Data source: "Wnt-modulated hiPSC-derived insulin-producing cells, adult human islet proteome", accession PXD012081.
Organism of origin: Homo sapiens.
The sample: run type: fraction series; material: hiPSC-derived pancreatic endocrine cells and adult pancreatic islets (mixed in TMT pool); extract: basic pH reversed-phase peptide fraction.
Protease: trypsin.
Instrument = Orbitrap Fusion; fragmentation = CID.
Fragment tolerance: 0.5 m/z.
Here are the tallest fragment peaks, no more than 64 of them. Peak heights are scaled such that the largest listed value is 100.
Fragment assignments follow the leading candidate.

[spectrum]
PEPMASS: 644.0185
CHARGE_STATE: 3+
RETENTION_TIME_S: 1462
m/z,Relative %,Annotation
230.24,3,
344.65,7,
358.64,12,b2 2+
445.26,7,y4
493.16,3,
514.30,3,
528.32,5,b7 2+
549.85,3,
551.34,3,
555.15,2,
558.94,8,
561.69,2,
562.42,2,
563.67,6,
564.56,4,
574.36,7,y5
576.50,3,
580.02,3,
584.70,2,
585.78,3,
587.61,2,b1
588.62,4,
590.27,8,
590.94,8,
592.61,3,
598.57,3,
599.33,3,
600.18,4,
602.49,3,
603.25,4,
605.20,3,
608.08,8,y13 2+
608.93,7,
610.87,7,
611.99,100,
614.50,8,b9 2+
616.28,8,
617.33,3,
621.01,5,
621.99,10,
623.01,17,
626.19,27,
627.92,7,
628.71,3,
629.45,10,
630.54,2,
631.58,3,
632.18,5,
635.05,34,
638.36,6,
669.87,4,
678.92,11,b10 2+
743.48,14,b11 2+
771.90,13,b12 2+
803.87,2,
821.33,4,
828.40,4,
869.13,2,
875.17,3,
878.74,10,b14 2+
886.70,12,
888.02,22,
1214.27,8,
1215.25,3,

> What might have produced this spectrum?
* (tmt)-K(tmt)EPGGGAATEEGVNR [confident]

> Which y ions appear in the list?
y4, y5 and y13.

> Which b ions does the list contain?
b1, b2, b7, b9, b10, b11, b12 and b14.

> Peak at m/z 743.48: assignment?
Identity of m/z 743.48: b11 2+ - the first 11 residues (KEPGGGAATEE), charge 2+.